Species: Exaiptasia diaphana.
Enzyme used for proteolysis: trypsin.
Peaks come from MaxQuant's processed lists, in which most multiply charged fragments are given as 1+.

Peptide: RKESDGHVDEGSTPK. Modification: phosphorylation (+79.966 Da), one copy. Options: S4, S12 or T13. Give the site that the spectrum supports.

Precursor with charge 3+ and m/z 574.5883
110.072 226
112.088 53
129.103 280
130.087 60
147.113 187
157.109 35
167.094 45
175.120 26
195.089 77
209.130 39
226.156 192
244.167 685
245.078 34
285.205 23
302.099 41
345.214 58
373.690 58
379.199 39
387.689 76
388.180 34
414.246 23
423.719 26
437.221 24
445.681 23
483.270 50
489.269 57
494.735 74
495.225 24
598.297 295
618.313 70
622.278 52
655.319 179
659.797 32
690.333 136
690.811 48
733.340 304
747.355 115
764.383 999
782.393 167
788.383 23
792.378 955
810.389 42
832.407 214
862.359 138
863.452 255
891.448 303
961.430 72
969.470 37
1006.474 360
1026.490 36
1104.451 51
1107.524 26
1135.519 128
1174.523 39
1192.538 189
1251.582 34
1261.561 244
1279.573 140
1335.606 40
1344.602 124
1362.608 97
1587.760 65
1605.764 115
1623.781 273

The modification sits at S4, so the peptide is RKES[+79.9663]DGHVDEGSTPK. It is S4, and not S12, that fits y(6) at 618.313, y(7) at 733.340 and y(8) at 832.407. The evidence from y(6) at 618.313, y(7) at 733.340 and y(8) at 832.407 fits S4 and not T13.

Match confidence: high
Matched peaks: 110.07: imm. H; 112.09: imm. R-17; 129.10: y(1)-18; 130.09: y(1)-17; 147.11: y(1); 167.09: int GH-28; 195.09: int GH; 226.16: y(2)-18; 244.17: y(2); 245.08: int DE; 285.21: b(2); 302.10: int DEG; 345.21: y(3); 414.25: b(3); 445.68: b(7)^2+; 483.27: b(4)-98; 489.27: y(5); 598.30: b(5)-98; 618.31: y(6); 655.32: b(6)-98; 690.81: b(13)-98^2+; 733.34: y(7); 792.38: b(7)-98; 832.41: y(8); 891.45: b(8)-98; 969.47: y(9); 1006.47: b(9)-98; 1026.49: y(10); 1104.45: b(9); 1135.52: b(10)-98; 1192.54: b(11)-98; 1279.57: b(12)-98